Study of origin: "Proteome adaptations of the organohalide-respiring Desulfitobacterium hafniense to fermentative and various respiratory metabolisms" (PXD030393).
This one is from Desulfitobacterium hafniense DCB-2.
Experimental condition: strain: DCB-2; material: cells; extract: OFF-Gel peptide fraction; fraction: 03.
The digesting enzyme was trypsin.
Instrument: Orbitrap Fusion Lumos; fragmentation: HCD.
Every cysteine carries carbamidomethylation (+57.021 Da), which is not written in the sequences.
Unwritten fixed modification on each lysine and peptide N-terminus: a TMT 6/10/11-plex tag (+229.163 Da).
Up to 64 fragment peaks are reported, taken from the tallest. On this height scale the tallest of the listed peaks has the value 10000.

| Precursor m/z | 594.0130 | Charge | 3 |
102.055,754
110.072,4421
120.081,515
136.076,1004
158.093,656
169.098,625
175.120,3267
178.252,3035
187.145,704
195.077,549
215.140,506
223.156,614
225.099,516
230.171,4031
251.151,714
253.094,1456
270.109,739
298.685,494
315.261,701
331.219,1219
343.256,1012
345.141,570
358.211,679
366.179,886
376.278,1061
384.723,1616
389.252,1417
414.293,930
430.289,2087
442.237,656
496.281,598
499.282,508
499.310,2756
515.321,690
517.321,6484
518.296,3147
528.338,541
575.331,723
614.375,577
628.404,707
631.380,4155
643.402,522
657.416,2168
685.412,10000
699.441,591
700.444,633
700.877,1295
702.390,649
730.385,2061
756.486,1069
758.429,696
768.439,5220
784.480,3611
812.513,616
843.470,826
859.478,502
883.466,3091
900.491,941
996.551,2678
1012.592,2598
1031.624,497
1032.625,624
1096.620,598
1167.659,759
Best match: TVSPAVLDHLETLR, 99%
Mods: only the fixed ones; Calculated mass: 1779.0093 Da; Precursor error: +4.4 ppm; Intensity explained: 75%; Bonds covered: 12 of 13; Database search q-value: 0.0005; Source protein: Formylmethanofuran dehydrogenase subunit E region (Dhaf_2992, B8FYU2); Position in protein: 97-110; Protein's organism: Desulfitobacterium hafniense; Precursor neutral mass: 1779.017 Da; Termini: one end was not made by the enzyme; Residues the ladder does not order: T12-L13
Matched peaks:
ion	m/z
y(1)	175.120
y(3)	389.252
y(4)	518.296
y(5)	631.380
y(6)	768.439
y(6)++	384.723
y(7)	883.466
y(7)++	442.237
y(8)	996.551
b(1)	331.219
b(2)	430.289
b(3)	517.321
b(4)	614.375
b(5)	685.412
b(6)	784.480
b(8)	1012.592
b(9)++	575.331
y(1)-NH3	158.093
b(3)-H2O	499.310
a(5)	657.416
a(6)	756.486
internal PA	169.098
internal TL-CO	187.145
internal TL	215.140
internal HL-CO	223.156
internal DH-CO	225.099
internal HL	251.151
internal DH	253.094
internal LDH	366.179
internal PAVLD	496.281
imm. E	102.055
imm. H	110.072
whole tag	230.171